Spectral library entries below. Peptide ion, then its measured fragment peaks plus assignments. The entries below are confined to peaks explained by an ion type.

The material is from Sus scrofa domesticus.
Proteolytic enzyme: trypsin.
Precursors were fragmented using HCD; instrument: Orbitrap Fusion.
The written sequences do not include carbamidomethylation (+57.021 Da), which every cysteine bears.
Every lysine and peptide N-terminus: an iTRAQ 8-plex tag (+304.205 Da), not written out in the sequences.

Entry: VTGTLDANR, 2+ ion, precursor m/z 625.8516
158.093	121	y1-NH3
175.119	591	y1
272.135	140	y2-NH3
343.173	108	y3-NH3
360.199	999	y3
376.283	152	a1
404.276	551	b1
458.198	68	y4-NH3
475.227	125	y4
505.325	80	b2
588.309	107	y5
663.393	93	b4
689.353	63	y6
746.379	242	y7
830.405	60	y8-NH3
847.427	679	y8
891.503	168	b6
P(correct): 0.99

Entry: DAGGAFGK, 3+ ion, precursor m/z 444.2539
420.236	791	b1
451.314	501	y1
491.270	168	b2
508.336	710	y2
577.320	123	a4
605.316	999	b4
648.358	345	a5
655.404	101	y3
676.352	335	b5
P(correct): 0.99

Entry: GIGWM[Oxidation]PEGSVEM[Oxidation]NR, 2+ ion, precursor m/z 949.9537
175.119	218	y1
272.136	71	y2-NH3
289.161	83	y2
362.229	999	b1
372.201	125	y3-CH4SO
436.200	65	y3
447.318	380	a2
475.313	480	b2
501.238	50	y4-CH4SO
532.335	346	b3
690.420	377	a4
718.417	271	b4
744.365	226	y7-CH4SO
801.454	218	b5-CH4SO
808.360	66	y7
865.455	127	b5
917.956	381	precursor-CH4SO^2+
970.460	534	y9-CH4SO
1034.455	153	y9
1117.487	82	y10-CH4SO
1360.594	103	y12-CH4SO
P(correct): 0.99

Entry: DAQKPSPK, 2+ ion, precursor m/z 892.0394
305.208	397	cleaved tag
420.234	999	b1
451.318	207	y1
463.277	98	a2
491.270	290	b2
526.319	142	b4^2+
548.367	827	y2
591.348	117	a3
618.352	153	b6^2+
619.329	456	b3
632.399	107	AQK internal
635.391	131	y3
682.426	181	y7^2+
732.451	912	y4
883.025	128	precursor-H2O^2+
1023.633	205	a4
1051.619	528	b4
1164.742	117	y5
1217.724	110	b6-H2O
1218.706	87	b6-NH3
1363.843	117	y7
P(correct): 0.99